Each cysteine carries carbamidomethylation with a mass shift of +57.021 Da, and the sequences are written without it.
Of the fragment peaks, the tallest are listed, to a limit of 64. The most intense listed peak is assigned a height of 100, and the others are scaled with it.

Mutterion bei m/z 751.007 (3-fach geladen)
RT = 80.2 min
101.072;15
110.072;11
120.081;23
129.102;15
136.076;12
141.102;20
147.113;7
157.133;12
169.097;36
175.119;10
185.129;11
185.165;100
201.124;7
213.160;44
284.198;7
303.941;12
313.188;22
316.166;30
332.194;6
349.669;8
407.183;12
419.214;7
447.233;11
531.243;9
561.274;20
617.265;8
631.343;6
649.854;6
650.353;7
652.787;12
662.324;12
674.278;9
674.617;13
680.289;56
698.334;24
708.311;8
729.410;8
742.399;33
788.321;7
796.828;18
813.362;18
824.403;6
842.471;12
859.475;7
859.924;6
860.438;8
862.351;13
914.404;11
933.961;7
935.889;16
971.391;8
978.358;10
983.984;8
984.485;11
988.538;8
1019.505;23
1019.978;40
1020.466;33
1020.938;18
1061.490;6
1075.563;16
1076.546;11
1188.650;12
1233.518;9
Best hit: VIPAFMCQAGDFTN(deam)HNGTGGR, probability 0.99
Mods: deamidation on N14
Calculated mass: 2249.9946 Da
Cleavages seen: 14 of 20
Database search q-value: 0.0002
Source protein: Peptidyl-prolyl cis-trans isomerase F, mitochondrial (Ppif, Q99KR7)
Residues: 97-117
Taxon: Mus musculus
Order not fixed by the main ion series: V1-I2, C7-Q8, G10-D11, G17-G20
Identified fragments: 175.119 y1 | 447.233 y5 | 561.274 y6 | 698.334 y7 | 349.669 y7++ | 813.362 y8 | 407.183 y8++ | 914.404 y9 | 1061.490 y10 | 531.243 y10++ | 1233.518 y12 | 617.265 y12++ | 652.787 y13++ | 796.828 y15++ | 862.351 y16++ | 935.889 y17++ | 971.391 y18++ | 680.289 y19+++ | 213.160 b2 | 708.311 y14-NH3++ | 788.321 y15-NH3++ | 185.165 a2 | 141.102 int(PA-CO) | 169.097 int(PA) | 316.166 int(PAF) | 101.072 imm. Q | 110.072 imm. H | 120.081 imm. F

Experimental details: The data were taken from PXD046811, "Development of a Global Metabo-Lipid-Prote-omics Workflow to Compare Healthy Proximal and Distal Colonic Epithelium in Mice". The sample was obtained from Mus musculus. Recorded for this sample: genotype: wild type; health: healthy. enzyme=trypsin. Recorded with HCD fragmentation (instrument: Q Exactive HF-X).